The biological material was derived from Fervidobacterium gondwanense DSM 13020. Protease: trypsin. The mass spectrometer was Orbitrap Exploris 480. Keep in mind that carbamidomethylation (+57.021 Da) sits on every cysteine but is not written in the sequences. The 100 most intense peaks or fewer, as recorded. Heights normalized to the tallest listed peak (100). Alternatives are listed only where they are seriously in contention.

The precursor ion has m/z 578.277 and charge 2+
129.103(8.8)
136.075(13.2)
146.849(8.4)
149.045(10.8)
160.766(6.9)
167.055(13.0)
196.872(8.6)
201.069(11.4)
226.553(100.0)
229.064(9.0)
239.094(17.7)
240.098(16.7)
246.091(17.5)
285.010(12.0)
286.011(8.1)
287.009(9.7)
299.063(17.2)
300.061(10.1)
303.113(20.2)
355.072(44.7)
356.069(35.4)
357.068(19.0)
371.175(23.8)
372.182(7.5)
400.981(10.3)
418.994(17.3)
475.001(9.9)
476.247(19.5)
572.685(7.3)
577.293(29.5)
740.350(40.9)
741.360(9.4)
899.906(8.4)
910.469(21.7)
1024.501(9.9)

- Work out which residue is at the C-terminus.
  K, lysine.

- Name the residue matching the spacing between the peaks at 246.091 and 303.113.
  Gap: 57.022 | Match: glycine (G) | Residue mass: 57.021

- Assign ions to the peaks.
  y4 476.247, y6 +YT 740.350, y8 +GL 910.469, y9 +N 1024.501, b2 +MN 246.091, b3 +G 303.113, y1-H2O 129.103, b2-NH3 229.064, immonium Y 136.075, y6 isotope 741.360

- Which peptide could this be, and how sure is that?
  - MNGLYTSQNK, probability 0.99

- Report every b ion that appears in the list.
  b2 and b3.

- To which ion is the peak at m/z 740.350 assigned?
  The signal at m/z 740.350 is annotated y6: the last 6 residues (YTSQNK), charge 1+.

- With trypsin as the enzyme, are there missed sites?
  No missed sites.

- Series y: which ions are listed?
  y4, y6, y8 and y9.